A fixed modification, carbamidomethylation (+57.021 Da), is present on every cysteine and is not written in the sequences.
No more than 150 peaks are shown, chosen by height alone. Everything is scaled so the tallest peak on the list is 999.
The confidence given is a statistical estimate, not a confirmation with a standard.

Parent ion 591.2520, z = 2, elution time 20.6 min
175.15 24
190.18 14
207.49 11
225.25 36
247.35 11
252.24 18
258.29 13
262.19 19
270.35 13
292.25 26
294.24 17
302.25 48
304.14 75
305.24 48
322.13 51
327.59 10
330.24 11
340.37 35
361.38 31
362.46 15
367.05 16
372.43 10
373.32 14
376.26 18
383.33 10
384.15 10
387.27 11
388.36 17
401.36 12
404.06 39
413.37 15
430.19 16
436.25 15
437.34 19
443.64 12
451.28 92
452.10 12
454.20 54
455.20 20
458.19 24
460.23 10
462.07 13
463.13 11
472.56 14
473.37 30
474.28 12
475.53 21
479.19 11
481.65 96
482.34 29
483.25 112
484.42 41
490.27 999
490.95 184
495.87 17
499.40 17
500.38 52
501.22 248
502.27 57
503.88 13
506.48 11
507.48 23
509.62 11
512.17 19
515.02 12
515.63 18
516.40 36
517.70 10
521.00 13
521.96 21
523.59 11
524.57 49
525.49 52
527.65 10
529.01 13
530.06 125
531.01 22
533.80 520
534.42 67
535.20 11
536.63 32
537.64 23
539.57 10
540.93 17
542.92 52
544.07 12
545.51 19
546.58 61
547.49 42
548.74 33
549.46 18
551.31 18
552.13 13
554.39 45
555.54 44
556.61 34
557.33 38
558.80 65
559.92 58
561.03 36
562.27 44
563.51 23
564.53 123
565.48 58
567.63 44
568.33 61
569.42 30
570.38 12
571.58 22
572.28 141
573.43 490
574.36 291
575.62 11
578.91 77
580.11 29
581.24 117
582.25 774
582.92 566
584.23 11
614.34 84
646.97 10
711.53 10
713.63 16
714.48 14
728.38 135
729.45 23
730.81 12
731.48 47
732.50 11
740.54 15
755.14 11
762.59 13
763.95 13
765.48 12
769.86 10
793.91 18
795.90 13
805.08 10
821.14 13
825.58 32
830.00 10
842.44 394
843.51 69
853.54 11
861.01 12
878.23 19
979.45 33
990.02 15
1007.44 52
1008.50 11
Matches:
#1 DSHNNYFER [0.99]
Modified residues: none
Formula: C50H68N16O18
Mass error: -0.3 ppm
Explained intensity: 39%
Order taken from the database: none
Assignments: 304.14 [y2]; 322.13 [b3-H2O]; 451.28 [y3]; 452.10 [y3 M+1]; 454.20 [b4]; 455.20 [b4 M+1]; 490.27 [y7^2]; 533.80 [y8^2]; 568.33 [b5]; 569.42 [b5 M+1]; 582.25 [prec-H2O^2]; 614.34 [y4]; 728.38 [y5]; 729.45 [y5 M+1]; 842.44 [y6]; 843.51 [y6 M+1]; 1007.44 [b8]; 1008.50 [b8 M+1]

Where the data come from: Organism(s): Verticillium longisporum. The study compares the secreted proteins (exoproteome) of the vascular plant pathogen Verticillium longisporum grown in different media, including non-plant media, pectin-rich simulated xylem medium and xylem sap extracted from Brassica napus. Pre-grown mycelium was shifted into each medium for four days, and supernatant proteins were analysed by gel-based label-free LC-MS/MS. Experimental condition: strain: Vl43; material: culture supernatant (exoproteome); medium: simulated xylem medium; time: 4 days in test medium after 4 days pre-culture. Protease used: trypsin. The peptide ions were fragmented by CID; the mass spectrometer was LTQ Orbitrap Velos. Low-resolution MS/MS; allow 0.5 m/z on fragment masses.